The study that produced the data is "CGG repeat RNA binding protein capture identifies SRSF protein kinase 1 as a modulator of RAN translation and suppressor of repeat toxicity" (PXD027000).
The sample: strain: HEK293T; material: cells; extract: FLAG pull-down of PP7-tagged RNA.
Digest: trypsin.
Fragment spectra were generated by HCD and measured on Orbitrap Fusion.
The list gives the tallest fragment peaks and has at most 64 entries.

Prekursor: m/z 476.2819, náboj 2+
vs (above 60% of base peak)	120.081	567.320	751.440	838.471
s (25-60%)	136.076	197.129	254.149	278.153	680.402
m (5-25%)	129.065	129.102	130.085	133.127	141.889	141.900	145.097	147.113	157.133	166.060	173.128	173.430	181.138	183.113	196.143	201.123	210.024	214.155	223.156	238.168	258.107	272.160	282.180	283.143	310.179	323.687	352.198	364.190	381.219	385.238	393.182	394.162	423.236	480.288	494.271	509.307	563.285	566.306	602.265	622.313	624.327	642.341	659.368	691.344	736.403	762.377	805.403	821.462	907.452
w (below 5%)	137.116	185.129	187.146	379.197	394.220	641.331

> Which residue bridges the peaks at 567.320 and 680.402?
The peaks are 113.082 apart, matching leucine or isoleucine (L/I) with residue mass 113.084.

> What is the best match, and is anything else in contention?
ISAISVAER[Label:13C(6)] (confidence 99%)

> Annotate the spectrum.
y1+ 181.138 | y2+ 310.179 | y3+ 381.219 | y4+ 480.288 | y5+ 567.320 | y6+ 680.402 | y7+ 751.440 | y8+ 838.471 | b2+ 201.123 | b3+ 272.160 | y3-NH3+ 364.190 | b2-H2O+ 183.113 | b3-H2O+ 254.149 | a2+ 173.128 | int AI-CO 157.133 | int AI 185.129